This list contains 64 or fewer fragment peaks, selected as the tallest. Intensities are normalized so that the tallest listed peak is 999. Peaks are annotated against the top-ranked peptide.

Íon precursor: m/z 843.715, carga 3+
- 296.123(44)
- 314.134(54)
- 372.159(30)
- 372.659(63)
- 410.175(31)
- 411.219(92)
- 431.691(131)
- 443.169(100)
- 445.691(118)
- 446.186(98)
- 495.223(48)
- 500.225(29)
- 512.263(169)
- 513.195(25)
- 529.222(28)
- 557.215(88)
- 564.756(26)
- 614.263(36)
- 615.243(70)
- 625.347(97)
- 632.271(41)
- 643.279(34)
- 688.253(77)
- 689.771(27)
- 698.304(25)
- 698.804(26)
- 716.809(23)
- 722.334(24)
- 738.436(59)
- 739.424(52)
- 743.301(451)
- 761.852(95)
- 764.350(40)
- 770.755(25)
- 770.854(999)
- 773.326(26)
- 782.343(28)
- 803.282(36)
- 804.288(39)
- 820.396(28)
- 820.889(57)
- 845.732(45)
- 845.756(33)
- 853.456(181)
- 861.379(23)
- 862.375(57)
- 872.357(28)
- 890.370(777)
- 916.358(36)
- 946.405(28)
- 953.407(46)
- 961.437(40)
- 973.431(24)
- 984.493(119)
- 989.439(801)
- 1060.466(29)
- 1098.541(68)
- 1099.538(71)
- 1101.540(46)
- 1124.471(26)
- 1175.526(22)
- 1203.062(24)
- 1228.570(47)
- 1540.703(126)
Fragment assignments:
ion	m/z
internal PSE-H2O	296.123
internal PSE	314.134
b6++	372.159
y3	411.219
internal PSEE	443.169
b7++	445.691
b8++	495.223
b4	500.225
y4	512.263
internal PSEEN	557.215
b5	615.243
y5	625.347
b11-NH3++	643.279
internal PSEENM	688.253
y12++	722.334
y6	738.436
b6	743.301
y13-H2O++	761.852
y13++	770.854
b13++	773.326
y14++	820.396
y7	853.456
a7	862.375
b7-H2O	872.357
b7	890.370
a8	961.437
y8	984.493
b8	989.439
y9	1098.541
y9 isotope	1099.538
y13	1540.703
Possible peptides: {"AHQYDQFVPSEENMDLLTTYK": "99%"}
Modifications: none
Calculated monoisotopic mass: 2528.1530 Da
Explained intensity: 80%
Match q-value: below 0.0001

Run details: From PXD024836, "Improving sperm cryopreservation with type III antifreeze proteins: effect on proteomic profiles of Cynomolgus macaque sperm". Recorded for this sample: organism: Macaca fascicularis; material: sperm. The proteins underwent trypsin digestion. Instrument = timsTOF Pro.